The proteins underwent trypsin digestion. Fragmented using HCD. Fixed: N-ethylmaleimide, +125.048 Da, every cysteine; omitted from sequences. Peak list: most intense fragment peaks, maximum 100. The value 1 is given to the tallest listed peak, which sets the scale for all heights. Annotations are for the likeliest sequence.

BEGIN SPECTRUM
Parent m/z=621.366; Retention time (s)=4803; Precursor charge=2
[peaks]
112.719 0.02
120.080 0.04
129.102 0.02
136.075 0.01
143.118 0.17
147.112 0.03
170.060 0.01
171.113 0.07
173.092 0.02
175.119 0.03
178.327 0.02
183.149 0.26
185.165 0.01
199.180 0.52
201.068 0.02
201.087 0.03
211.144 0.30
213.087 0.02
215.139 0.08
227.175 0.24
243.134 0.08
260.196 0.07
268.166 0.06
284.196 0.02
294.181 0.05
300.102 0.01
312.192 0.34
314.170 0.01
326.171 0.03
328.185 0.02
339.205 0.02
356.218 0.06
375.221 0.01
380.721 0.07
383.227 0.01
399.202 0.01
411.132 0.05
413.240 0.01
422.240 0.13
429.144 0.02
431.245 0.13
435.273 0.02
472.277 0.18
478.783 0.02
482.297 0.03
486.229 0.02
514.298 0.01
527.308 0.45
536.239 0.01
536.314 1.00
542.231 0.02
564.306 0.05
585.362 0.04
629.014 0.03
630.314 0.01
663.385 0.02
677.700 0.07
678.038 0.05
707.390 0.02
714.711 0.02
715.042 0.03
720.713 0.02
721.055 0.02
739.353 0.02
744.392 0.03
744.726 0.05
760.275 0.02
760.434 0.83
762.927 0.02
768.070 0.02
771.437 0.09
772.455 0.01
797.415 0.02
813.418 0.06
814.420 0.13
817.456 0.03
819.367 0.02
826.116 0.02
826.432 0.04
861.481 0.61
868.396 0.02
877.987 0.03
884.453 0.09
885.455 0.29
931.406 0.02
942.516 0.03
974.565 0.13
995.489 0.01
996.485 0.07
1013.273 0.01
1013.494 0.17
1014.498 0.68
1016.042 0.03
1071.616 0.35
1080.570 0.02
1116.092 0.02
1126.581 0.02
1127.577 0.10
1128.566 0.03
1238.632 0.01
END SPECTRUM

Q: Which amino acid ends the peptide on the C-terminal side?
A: R, arginine.

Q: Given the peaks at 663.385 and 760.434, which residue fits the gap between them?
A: Subtraction gives 97.049, which matches the residue mass of proline (P) (97.053).

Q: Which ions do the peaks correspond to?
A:
175.119,y1+ +R
435.273,y3+ +FL
663.385,y5+ +VE
760.434,y6+ +P
380.721,y6++
861.481,y7+ +T
431.245,y7++
974.565,y8+ +L
1071.616,y9+ +P
536.314,y9++
171.113,b2+ +AV
268.166,b3+ +P
482.297,b5+ +LT
422.240,y7-H2O++
478.783,y8-H2O++
527.308,y9-H2O++
143.118,a2+
183.149,internal PL-CO
211.144,internal PL
215.139,internal LT
294.181,internal PLT-H2O
312.192,internal PLT
326.171,internal PVE
120.080,immonium F

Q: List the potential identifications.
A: AVPLTPVEFLR
Reliability: 0.99
Likely co-fragmented peptide: LLEACLPDLK/2 at m/z 620.34, with y1+ 147.112, b2+ 227.175, y2+ 260.196, b3+ 356.218, y3+ 375.221, y4+ 472.277, y5+ 585.362, y6+ 813.418, y7+ 884.453, y8+ 1013.494, y9+ 1126.581